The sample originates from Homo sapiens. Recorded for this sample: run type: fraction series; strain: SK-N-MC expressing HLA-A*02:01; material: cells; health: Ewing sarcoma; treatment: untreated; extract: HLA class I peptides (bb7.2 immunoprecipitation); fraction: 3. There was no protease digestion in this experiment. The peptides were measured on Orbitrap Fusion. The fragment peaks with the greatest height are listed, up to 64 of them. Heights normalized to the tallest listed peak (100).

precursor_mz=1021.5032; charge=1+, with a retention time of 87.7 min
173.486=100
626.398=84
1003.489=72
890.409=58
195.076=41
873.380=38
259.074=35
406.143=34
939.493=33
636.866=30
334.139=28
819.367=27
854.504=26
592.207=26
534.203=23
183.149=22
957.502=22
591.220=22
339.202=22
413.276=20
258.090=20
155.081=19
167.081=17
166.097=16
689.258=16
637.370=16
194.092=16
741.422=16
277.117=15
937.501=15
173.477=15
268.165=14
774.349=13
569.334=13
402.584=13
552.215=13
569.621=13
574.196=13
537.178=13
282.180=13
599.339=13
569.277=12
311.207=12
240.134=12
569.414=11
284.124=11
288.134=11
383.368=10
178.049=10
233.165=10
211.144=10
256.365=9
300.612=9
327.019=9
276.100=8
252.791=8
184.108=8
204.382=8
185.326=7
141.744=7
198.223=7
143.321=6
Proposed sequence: QM(ox)FEGPLAL - 99%
PTMs: oxidation on M2; Elemental formula: C46H72N10O14S; Calculated mass: 1020.4950 Da; Matched intensity: 35%; Source protein: Threonylcarbamoyl-AMP synthase (YRDC, Q86U90); Taxon: Homo sapiens; Residues the ladder does not order: Q1-M2, P6-L7
Peak annotations: 413.276 -> y4, 599.339 -> y6, 276.100 -> b2, 552.215 -> b4, 819.367 -> b7, 890.409 -> b8, 534.203 -> b4-18, 591.220 -> b5-18, 592.207 -> b5-17, 689.258 -> b6-17, 873.380 -> b8-17, 957.502 -> precursor-64, 1003.489 -> precursor-18, 268.165 -> internal-GPL, 282.180 -> internal-PLA, 284.124 -> internal-EGP, 334.139 -> internal-FEG, 339.202 -> internal-GPLA